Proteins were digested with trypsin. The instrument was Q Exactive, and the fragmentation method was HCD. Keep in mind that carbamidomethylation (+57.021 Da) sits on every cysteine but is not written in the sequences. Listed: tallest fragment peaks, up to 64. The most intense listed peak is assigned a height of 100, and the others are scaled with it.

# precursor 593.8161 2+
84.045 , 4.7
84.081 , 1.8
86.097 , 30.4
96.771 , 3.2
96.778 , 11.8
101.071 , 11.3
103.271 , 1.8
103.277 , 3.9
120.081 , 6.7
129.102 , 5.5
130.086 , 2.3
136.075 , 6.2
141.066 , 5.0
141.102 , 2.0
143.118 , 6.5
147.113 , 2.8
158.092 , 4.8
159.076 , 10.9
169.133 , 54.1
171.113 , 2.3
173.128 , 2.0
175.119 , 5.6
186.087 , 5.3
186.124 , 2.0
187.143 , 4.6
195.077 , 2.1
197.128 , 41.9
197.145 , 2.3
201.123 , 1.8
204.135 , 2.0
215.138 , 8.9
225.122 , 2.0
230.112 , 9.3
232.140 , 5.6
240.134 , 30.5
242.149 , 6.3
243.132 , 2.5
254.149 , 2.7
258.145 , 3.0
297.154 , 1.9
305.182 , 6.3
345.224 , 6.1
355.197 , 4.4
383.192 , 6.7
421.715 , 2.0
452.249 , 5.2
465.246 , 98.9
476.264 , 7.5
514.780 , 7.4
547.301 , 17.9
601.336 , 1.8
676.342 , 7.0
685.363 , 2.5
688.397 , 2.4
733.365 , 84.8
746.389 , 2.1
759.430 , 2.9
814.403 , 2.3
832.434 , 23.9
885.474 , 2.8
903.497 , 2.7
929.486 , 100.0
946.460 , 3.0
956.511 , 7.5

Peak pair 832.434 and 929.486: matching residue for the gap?
The residue mass of proline (P) is 97.053, which matches the gap of 97.052.

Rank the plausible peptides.
ASVPVGEAMLGR
Certainty: confident, 99%

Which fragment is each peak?
y1 at 175.119; y2 at 232.140; y3 at 345.224; y4 at 476.264; y5 at 547.301; y6 at 676.342; y7 at 733.365; y8 at 832.434; y9 at 929.486; y9^2 at 465.246; y10^2 at 514.780; b2 at 159.076; b3 at 258.145; b4 at 355.197; y1-NH3 at 158.092; b2-H2O at 141.066; b3-H2O at 240.134; internal LG-CO at 143.118; internal VP-CO at 169.133; internal LG at 171.113; internal VP at 197.128; internal PVG at 254.149; internal PVGE at 383.192; imm. E-H2O at 84.045; imm. L/I at 86.097

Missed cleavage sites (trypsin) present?
None were missed.